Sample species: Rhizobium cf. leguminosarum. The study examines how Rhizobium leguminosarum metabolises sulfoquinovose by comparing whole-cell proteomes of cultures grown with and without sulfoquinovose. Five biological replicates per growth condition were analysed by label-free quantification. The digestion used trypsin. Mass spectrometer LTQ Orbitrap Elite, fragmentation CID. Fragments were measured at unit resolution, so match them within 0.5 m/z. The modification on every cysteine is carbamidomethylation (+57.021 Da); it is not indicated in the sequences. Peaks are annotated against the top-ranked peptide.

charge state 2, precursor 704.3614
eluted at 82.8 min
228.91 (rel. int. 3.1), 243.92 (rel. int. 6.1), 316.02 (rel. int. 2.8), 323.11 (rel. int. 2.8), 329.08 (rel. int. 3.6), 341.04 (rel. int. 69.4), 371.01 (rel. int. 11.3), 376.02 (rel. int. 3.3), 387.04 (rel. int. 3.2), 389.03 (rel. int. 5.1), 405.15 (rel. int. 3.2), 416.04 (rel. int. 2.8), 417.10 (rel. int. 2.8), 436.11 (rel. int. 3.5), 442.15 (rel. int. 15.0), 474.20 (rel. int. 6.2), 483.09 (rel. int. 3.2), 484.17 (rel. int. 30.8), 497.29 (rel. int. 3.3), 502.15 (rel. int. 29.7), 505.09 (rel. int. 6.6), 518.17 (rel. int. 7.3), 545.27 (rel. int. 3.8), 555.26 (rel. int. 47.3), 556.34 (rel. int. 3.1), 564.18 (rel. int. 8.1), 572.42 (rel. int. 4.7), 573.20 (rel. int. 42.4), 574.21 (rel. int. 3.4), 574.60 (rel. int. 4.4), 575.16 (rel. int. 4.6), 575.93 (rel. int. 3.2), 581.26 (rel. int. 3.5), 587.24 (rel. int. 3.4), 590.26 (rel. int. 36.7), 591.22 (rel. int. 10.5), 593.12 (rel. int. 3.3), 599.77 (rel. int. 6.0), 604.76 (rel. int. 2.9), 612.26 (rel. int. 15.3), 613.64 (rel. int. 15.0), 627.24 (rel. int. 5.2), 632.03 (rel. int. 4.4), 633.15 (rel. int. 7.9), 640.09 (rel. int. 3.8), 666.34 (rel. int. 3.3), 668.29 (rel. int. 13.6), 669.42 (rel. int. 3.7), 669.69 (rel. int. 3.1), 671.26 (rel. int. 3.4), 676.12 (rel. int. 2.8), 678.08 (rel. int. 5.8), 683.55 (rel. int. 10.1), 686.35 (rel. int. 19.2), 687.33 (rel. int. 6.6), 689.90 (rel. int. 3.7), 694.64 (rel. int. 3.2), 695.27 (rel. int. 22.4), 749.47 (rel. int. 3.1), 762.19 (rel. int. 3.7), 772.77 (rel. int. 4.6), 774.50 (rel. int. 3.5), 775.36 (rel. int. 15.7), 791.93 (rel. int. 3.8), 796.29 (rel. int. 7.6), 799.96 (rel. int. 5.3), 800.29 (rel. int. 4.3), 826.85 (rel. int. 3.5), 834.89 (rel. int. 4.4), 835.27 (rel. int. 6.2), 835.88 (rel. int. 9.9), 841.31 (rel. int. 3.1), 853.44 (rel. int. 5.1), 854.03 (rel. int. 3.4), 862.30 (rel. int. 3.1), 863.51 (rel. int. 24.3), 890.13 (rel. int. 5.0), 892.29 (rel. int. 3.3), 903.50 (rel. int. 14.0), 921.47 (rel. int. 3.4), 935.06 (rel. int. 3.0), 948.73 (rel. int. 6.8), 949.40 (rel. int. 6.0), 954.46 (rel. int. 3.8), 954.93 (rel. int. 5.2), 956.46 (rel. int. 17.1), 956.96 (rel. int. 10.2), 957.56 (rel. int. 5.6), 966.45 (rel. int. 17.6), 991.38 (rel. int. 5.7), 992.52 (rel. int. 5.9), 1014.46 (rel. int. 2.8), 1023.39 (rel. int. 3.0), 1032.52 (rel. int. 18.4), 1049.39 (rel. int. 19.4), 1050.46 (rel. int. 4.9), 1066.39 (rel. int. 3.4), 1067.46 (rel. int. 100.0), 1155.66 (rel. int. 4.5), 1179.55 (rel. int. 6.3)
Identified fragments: 341.04 y(3) +PPK | 442.15 y(4) +T | 555.26 y(5) +L | 612.26 y(6) +G | 775.36 y(7) +Y | 903.50 y(8) +Q | 1032.52 y(9) +E | 1179.55 y(10) +F | 590.26 y(10)(2+) | 505.09 b(4) | 633.15 b(5) +Q | 796.29 b(6) +Y | 853.44 b(7) +G | 966.45 b(8) +L | 1067.46 b(9) +T | 323.11 y(3)-H2O | 1014.46 y(9)-H2O | 835.27 b(7)-H2O | 949.40 b(8)-NH3 | 1049.39 b(9)-H2O | 695.27 p-H2O(2+) | 556.34 y(5)+i
Possible peptides:
* DLFEQYGLTPPK (prob. 99%)
Mods: none | Formula: C66H98N14O20 | Theoretical neutral mass: 1406.7082 Da | Cleavages seen: 8 of 11 | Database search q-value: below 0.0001 | Source protein: Sugar ABC transporter substrate-binding protein (ELH90_02235, A0A7M3DPK8) | Location: 157-168 | Stretches of unproven order: D1-L2, P10-K12